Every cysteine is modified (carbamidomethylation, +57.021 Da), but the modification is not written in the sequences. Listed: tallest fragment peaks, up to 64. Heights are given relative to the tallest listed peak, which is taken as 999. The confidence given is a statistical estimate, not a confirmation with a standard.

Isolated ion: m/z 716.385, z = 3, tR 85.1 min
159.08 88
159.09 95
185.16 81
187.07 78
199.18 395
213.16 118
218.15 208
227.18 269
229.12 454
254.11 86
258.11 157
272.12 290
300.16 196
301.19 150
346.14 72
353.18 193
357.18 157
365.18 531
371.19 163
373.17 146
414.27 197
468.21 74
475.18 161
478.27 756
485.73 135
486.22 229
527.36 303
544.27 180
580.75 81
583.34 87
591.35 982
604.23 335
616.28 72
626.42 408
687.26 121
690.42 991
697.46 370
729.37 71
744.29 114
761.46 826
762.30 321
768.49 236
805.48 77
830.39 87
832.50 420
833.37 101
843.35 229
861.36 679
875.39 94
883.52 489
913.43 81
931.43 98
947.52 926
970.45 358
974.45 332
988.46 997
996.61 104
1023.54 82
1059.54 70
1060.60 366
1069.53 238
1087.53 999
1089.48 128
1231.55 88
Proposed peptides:
  LLPTM[+15.9949]EETGVIDAAVILM[+15.9949]AK, probability 0.99
Modified residues: oxidation on M5 and oxidation on M18 | Matched intensity: 76% | Bond coverage: 12 of 19 | Protein match: Vacuolar protein sorting-associated protein 8 central domain-containing protein (SMACR_05807, A0A8S8ZKA2) | Residues: 1219-1238
Fragment matches:
y2: 218.15
y3: 365.18
y4: 478.27
y5: 591.35
y6: 690.42
y7: 761.46
y8: 832.50
y9: 947.52
y10: 1060.60
b2: 227.18
b7: 830.39
b9: 988.46
b10: 1087.53
y3-CH4SO: 301.19
y4-CH4SO: 414.27
y5-CH4SO: 527.36
y6-CH4SO: 626.42
y7-CH4SO: 697.46
y9-CH4SO: 883.52
y10-CH4SO: 996.61
b8-H2O: 913.43
b9-H2O: 970.45
b10-CH4SO: 1023.54
b10-H2O: 1069.53
a2: 199.18
a10: 1059.54
internal TG: 159.08
internal VI-CO: 185.16
internal DA: 187.07
internal VI: 213.16
internal ID: 229.12
internal DAA: 258.11
internal IDA: 300.16
internal PTM[+15.9949]: 346.14
internal DAAV: 357.18
internal IDAA: 371.19
internal PTM[+15.9949]E: 475.18
internal PTM[+15.9949]EE: 604.23

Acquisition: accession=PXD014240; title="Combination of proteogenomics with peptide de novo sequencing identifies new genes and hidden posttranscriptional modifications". The sample analysed here came from Sordaria macrospora. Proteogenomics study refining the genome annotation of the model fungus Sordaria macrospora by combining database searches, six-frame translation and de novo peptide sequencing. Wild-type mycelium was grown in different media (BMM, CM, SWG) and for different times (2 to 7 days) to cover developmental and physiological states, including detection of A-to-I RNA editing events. Sample conditions: strain: R19027 (wild type); genotype: wild type; genome: PRJNA391581; material: mycelium; time: 7 days; medium: BMM liquid medium; method: trypsin digestion, pH 8. Digestion was done with trypsin.